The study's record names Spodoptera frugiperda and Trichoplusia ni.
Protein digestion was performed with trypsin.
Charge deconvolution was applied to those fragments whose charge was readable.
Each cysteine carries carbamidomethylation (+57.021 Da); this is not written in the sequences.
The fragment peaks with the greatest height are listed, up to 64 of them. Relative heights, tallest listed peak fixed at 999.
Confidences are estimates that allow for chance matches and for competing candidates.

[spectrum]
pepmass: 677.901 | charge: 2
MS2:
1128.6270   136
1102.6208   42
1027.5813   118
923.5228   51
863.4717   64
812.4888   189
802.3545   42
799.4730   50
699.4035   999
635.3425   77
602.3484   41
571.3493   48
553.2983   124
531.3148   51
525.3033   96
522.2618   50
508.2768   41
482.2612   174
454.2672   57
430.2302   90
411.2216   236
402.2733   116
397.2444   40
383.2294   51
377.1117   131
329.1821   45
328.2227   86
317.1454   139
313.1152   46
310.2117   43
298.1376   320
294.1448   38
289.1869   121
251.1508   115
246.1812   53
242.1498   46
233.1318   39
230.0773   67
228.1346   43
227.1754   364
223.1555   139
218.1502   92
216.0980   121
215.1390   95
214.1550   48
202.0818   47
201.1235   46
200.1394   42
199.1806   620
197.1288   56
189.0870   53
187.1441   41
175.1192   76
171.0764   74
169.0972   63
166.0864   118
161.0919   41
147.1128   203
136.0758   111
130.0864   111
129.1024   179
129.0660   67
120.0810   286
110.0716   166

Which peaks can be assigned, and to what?
147.1128 (y1), 218.1502 (y2), 289.1869 (y3), 402.2733 (y4), 531.3148 (y5), 602.3484 (y6), 699.4035 (y7), 812.4888 (y8), 1027.5813 (y10), 1128.6270 (y11), 227.1754 (b2), 328.2227 (b3), 129.1024 (y1-18), 130.0864 (y1-17), 200.1394 (y2-18), 201.1235 (y2-17), 923.5228 (y9-17), 310.2117 (b3-18), 397.2444 (b4-18), 525.3033 (b5-18), 199.1806 (a2), 161.0919 (int TS-28), 169.0972 (int PA), 171.0764 (int TS-18), 187.1441 (int LT-28), 189.0870 (int TS), 197.1288 (int LT-18), 214.1550 (int QI-28), 215.1390 (int LT), 216.0980 (int SQ), 242.1498 (int QI), 298.1376 (int PAE), 317.1454 (int TSQ), 329.1821 (int SQI), 411.2216 (int IPAE), 430.2302 (int LTSQ), 482.2612 (int PAELA), 553.2983 (int PAELAA)

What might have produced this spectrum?
LLTSQIPAELAAK, 0.99

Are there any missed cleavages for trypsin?
No missed sites.

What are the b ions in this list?
b2 and b3.